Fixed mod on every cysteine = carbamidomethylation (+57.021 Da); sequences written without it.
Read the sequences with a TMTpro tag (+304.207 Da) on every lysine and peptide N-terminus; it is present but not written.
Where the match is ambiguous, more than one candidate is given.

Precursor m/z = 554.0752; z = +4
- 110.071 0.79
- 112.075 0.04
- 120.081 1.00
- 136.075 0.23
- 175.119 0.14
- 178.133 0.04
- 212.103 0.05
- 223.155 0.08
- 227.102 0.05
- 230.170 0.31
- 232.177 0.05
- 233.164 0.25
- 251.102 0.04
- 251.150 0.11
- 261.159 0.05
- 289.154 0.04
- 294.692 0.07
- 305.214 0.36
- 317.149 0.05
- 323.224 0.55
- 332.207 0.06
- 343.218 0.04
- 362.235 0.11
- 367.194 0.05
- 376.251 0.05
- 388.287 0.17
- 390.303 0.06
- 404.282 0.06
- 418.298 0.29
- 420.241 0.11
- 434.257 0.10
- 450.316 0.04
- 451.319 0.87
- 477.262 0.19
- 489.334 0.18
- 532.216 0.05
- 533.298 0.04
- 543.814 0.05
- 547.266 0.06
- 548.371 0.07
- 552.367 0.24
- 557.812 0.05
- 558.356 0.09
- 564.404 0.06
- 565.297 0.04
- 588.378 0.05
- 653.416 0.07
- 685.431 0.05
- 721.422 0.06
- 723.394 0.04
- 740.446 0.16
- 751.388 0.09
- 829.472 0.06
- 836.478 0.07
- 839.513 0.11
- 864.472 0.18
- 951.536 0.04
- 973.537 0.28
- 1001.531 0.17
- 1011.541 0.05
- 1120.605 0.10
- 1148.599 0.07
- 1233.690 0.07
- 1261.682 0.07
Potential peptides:
- LFSGSNTLHLVSTTK | 99%
Modifications: only the fixed ones; Formula: C87[13C]14H167N21[15N]4O29; Theoretical neutral mass: 2212.2713 Da; Explained intensity: 47%; Cleavages seen: 8 of 14; Protein's organism: Mus musculus; Measured neutral mass: 2212.272 Da
Explained peaks: 110.071 is imm H; 120.081 is imm F; 223.155 is internal LH-CO; 251.150 is internal LH; 305.214 is cleaved tag; 390.303 is a1+; 418.298 is b1+; 451.319 is y1+; 552.367 is y2+; 653.416 is y3+; 740.446 is y4+; 839.513 is y5+; 1011.541 is b7+; 1233.690 is a9+; 1261.682 is b9+

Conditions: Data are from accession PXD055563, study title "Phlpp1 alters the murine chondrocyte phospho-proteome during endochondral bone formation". The biological material was derived from Mus musculus. Sample conditions: material: chondrocytes; extract: total protein (unenriched); fraction: 12. The peptides result from digestion with trypsin. The mass spectrometer was Orbitrap Fusion Lumos.